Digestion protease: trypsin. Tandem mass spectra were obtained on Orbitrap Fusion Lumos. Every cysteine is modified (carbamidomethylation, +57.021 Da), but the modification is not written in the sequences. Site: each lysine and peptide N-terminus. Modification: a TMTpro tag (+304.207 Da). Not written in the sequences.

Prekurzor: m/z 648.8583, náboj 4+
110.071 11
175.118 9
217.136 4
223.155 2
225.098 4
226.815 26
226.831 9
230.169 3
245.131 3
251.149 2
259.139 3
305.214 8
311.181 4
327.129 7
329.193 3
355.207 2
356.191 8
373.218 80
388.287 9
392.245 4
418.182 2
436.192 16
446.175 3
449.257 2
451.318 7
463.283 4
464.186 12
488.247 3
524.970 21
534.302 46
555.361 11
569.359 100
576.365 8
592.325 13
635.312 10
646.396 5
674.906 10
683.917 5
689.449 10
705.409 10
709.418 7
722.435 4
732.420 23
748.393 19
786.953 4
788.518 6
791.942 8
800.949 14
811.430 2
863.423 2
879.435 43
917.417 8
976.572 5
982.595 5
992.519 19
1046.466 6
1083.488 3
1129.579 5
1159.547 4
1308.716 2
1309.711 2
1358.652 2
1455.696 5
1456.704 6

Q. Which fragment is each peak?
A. 175.118 [y1] | 373.218 [y3] | 488.247 [y4] | 635.312 [y5] | 748.393 [y6] | 879.435 [y7] | 992.519 [y8] | 1129.579 [y9] | 1358.652 [y12] | 1455.696 [y13] | 392.245 [b1] | 463.283 [b2] | 592.325 [b3] | 705.409 [b4] | 569.359 [b5^2] | 646.396 [b7^2] | 674.906 [b8^2] | 732.420 [b9^2] | 800.949 [b10^2] | 534.302 [b10^3] | 259.139 [y2-17] | 355.207 [y3-18] | 356.191 [y3-17] | 791.942 [b10-18^2] | 217.136 [internal IM-28] | 223.155 [internal HI-28] | 245.131 [internal IM] | 251.149 [internal HI] | 327.129 [internal PGGN[+0.9840]] | 464.186 [internal PGGN[+0.9840]H] | 110.071 [imm H] | 305.214 [whole tag] | 1456.704 [y13+i]

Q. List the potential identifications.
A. SAELKPGGN[+0.9840]HIMLFDPTR
Certainty: 99%

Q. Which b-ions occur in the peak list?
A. b1, b2, b3, b4, b5, b7, b8, b9 and b10.

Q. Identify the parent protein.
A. Copper chaperone PCu(A)C (Bd3224, Q6MID7), residues 95 to 112.